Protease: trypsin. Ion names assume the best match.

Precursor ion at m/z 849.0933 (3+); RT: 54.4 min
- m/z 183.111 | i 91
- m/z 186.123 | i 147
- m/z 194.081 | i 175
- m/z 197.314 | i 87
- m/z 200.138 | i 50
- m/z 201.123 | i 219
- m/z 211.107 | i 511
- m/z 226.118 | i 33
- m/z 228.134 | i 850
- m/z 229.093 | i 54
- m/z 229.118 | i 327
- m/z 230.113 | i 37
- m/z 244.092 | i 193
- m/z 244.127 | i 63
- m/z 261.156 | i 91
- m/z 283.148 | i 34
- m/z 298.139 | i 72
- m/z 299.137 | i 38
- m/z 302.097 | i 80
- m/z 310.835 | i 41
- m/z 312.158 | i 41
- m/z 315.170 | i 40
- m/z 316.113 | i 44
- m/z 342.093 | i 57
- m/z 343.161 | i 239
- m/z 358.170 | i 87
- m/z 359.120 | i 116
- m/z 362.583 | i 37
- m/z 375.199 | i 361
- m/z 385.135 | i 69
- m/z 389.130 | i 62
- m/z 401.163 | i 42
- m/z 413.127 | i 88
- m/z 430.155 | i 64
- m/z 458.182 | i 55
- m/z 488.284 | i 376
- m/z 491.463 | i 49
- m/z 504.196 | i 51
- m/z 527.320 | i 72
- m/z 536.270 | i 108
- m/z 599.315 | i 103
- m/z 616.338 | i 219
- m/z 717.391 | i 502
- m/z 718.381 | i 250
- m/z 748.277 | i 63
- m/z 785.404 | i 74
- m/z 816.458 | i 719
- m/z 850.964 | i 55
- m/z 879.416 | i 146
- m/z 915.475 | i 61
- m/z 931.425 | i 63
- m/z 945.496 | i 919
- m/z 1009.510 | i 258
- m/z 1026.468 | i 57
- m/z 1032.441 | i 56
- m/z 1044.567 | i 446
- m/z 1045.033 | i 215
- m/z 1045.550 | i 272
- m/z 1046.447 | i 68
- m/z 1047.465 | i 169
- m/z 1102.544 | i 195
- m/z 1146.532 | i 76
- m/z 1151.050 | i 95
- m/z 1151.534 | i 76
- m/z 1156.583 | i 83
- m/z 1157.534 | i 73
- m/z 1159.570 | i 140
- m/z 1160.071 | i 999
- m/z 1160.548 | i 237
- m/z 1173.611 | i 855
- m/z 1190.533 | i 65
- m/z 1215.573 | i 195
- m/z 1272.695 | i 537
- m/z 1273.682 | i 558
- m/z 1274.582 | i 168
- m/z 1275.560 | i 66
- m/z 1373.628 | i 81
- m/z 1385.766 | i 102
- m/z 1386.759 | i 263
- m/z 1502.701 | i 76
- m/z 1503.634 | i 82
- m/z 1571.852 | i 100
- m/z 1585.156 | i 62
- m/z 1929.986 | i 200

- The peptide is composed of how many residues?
  The peptide is 23 residues long.

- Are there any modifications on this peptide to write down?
  None.

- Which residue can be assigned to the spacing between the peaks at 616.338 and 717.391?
  The distance between the peaks is 101.053, which fits the residue mass of threonine (T), 101.048.

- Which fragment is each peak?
  261.156 [y_2 +NK]; 375.199 [y_3 +N]; 488.284 [y_4 +L]; 616.338 [y_5 +Q]; 717.391 [y_6 +T]; 816.458 [y_7 +V]; 945.496 [y_8 +E]; 1044.567 [y_9 +V]; 1173.611 [y_10 +E]; 1272.695 [y_11 +V]; 1385.766 [y_12 +I]; 1159.570 [y_21++]; 228.134 [b_2 +VQ]; 343.161 [b_3 +D]; 458.182 [b_4 +D]; 244.127 [y_2-NH3]; 358.170 [y_3-NH3]; 599.315 [y_5-NH3]; 1156.583 [y_10-NH3]; 1151.050 [y_21-NH3++]; 211.107 [b_2-NH3]; 200.138 [a_2]; 315.170 [a_3]; 186.123 [internal GK]; 201.123 [internal VT]; 229.093 [internal NN]; 229.118 [internal VE]; 230.113 [internal TQ]; 244.092 [internal QD]; 302.097 [internal DDA]; 316.113 [internal EEG]; 359.120 [internal QDD]; 389.130 [internal DDAS]; 430.155 [internal QDDA]

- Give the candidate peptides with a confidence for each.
  VQDDASTEEGKIVEVEVTQLNNK
Assignment confidence: very high, 99%
Other possibilities: -

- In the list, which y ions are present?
  y2, y3, y4, y5, y6, y7, y8, y9, y10, y11, y12 and y21.

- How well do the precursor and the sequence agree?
  Calculated m/z: 849.0924; error: +1.0 ppm.

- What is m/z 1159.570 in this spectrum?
  m/z 1159.570 represents y_21++, namely the last 21 residues (DDASTEEGKIVEVEVTQLNNK), charge 2+.